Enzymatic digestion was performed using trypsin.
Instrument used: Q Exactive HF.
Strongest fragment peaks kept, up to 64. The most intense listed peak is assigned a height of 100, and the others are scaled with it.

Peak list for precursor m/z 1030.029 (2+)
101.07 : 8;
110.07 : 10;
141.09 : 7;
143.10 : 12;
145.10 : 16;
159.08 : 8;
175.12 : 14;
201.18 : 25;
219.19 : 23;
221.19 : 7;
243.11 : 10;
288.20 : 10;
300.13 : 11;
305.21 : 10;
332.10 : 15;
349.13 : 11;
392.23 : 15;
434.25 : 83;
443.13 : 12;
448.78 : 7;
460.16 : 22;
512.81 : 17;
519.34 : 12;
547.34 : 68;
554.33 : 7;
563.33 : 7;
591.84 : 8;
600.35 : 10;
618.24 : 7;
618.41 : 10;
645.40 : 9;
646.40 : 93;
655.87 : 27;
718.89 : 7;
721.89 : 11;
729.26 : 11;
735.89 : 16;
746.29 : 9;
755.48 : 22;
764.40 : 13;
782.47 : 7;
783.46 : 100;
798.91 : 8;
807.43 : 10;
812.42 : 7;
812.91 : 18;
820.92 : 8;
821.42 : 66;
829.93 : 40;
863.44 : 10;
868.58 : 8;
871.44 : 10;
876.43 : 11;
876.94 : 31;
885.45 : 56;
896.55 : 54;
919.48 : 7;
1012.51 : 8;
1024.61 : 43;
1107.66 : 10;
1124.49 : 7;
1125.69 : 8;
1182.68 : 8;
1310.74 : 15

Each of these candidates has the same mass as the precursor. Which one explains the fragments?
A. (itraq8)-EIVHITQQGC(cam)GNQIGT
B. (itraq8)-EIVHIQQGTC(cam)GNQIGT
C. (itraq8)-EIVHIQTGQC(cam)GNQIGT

Selected: C, (itraq8)-EIVHIQTGQC(cam)GNQIGT.

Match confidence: 0.99
Identified fragments: 101.07 immonium Q; 110.07 immonium H; 159.08 y2-H2O; 243.11 internal-NQ; 300.13 internal-GNQ; 332.10 internal-C(cam)GN; 434.25 b1; 460.16 internal-QC(cam)GN; 519.34 a2; 547.34 b2; 591.84 b8++; 618.41 a3; 646.40 b3; 655.87 b9++; 735.89 b10++; 755.48 a4; 764.40 b11++; 783.46 b4; 812.42 b12-H2O++; 812.91 b12-NH3++; 821.42 b12++; 876.43 b13-H2O++; 876.94 b13-NH3++; 885.45 b13++; 896.55 b5; 1024.61 b6; 1182.68 b8; 1310.74 b9